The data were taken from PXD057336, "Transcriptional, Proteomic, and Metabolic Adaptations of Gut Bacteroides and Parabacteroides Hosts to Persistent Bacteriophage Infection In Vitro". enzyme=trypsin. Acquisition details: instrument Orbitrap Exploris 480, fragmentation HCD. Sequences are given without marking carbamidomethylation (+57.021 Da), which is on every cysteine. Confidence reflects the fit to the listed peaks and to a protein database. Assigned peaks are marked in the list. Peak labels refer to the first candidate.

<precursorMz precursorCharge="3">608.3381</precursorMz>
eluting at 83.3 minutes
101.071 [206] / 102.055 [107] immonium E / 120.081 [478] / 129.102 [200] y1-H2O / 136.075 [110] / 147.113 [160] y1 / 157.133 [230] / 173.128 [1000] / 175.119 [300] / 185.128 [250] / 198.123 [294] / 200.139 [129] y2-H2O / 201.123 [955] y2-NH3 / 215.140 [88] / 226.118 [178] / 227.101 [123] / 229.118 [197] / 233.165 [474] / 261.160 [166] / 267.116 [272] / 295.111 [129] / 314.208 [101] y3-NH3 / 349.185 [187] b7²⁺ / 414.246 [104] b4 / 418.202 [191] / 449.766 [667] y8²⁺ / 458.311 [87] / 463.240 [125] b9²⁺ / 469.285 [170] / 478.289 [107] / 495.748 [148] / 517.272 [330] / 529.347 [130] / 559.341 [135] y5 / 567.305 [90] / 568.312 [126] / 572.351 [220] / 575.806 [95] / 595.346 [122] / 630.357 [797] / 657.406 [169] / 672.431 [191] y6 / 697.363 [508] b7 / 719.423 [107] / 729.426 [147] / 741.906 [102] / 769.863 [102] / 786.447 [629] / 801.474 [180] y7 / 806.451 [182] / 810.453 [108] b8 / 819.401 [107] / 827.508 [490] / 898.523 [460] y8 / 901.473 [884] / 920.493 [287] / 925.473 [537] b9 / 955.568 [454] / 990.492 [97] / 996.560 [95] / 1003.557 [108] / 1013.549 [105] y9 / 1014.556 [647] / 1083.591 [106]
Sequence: SGRLPGELDPEIVELAK (near certain)
Formula: C80H135N21O27 | Theoretical neutral mass: 1821.9836 Da | Cleavages seen: 8 of 16 | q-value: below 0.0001 | Measured neutral mass: 1821.992 Da | Order not shown by the fragments: S1-L4, P5-E7, V13-A16
Probably co-isolated: FIQGLQAALVR, 2+, precursor 608.36. Ions: 175.119 (y1); 261.160 (b2); 458.311 (y4); 529.347 (y5); 657.406 (y6); 827.508 (y8); 955.568 (y9)